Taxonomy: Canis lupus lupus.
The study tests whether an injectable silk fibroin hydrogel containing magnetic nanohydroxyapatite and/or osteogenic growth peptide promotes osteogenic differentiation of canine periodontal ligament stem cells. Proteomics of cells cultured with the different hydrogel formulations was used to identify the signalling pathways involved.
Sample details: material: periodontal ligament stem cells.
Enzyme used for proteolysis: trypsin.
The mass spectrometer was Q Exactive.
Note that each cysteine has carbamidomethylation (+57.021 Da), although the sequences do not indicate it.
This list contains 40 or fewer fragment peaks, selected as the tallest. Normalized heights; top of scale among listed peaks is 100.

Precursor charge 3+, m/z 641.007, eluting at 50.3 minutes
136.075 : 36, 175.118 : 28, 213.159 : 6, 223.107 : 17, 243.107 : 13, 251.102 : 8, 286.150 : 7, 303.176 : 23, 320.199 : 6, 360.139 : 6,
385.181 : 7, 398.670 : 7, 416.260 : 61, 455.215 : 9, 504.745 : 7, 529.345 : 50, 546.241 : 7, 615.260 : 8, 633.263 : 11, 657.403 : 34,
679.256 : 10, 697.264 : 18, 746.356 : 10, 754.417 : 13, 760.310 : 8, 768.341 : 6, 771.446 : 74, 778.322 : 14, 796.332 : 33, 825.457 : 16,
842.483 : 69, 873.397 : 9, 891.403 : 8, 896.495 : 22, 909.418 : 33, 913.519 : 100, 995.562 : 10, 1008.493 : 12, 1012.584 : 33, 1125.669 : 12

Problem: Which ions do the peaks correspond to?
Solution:
| m/z | ion |
|---|---|
| 175.118 | y1 |
| 303.176 | y2 |
| 416.260 | y3 |
| 529.345 | y4 |
| 657.403 | y5 |
| 771.446 | y6 |
| 842.483 | y7 |
| 913.519 | y8 |
| 1012.584 | y9 |
| 1125.669 | y10 |
| 251.102 | b2 |
| 697.264 | b6 |
| 796.332 | b7 |
| 909.418 | b8 |
| 1008.493 | b9 |
| 286.150 | y2-NH3 |
| 754.417 | y6-NH3 |
| 825.457 | y7-NH3 |
| 896.495 | y8-NH3 |
| 995.562 | y9-NH3 |
| 679.256 | b6-H2O |
| 778.322 | b7-H2O |
| 891.403 | b8-H2O |
| 223.107 | a2 |
| 768.341 | a7 |
| 213.159 | int. VL |
| 243.107 | int. NQ |
| 360.139 | int. TEE |
| 385.181 | int. AANQ |
| 136.075 | imm. Y |

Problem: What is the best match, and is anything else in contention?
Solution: YSSTEEVLVAANQIIQR
Probability correct: 0.99
Other possibilities: nothing close

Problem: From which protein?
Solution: Integrin alpha-1 (ITGA1, A0A8C0R9C3), residues 256 to 272.

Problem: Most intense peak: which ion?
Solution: m/z 913.519 corresponds to y8, i.e. the last 8 residues (AANQIIQR), charge 1+.